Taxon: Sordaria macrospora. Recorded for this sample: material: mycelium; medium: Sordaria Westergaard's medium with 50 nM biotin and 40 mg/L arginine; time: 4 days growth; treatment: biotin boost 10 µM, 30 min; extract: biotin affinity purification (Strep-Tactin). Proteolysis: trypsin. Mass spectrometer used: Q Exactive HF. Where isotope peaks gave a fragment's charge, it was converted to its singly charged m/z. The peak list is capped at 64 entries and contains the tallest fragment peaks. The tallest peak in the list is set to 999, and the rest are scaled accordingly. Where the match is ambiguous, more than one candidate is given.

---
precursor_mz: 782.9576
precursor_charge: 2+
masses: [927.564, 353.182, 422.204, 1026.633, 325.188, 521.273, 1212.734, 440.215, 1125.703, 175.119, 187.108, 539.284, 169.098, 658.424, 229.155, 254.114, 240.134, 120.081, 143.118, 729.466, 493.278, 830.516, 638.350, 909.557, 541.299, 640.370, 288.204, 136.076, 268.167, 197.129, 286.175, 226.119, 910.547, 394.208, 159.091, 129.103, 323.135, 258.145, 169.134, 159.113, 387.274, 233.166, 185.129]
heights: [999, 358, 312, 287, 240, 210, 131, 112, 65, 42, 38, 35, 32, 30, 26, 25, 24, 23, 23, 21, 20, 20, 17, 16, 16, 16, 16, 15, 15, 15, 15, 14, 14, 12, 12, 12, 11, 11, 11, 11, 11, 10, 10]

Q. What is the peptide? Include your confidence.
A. [Gln->pyro-Glu]-QAAVSVVPTASALVIR
Confidence: firm
Close rivals: none

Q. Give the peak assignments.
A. 159.113 -> internal VS-CO, 169.098 -> internal VS-H2O, 169.134 -> internal VP-CO, 175.119 -> y1, 185.129 -> internal AL, 187.108 -> internal VS, 197.129 -> internal VP, 226.119 -> a3, 240.134 -> internal AVS-H2O, 254.114 -> b3, 258.145 -> internal AVS, 268.167 -> internal VSV-H2O, 286.175 -> internal VSV, 288.204 -> y2, 325.188 -> a4, 353.182 -> b4, 387.274 -> y3, 422.204 -> b5-H2O, 440.215 -> b5, 521.273 -> b6-H2O, 539.284 -> b6, 541.299 -> internal PTASAL, 638.350 -> b7, 658.424 -> y6, 729.466 -> y7, 830.516 -> y8, 909.557 -> y9-H2O, 927.564 -> y9, 1026.633 -> y10, 1125.703 -> y11, 1212.734 -> y12

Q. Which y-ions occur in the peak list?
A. y1, y2, y3, y6, y7, y8, y9, y10, y11 and y12.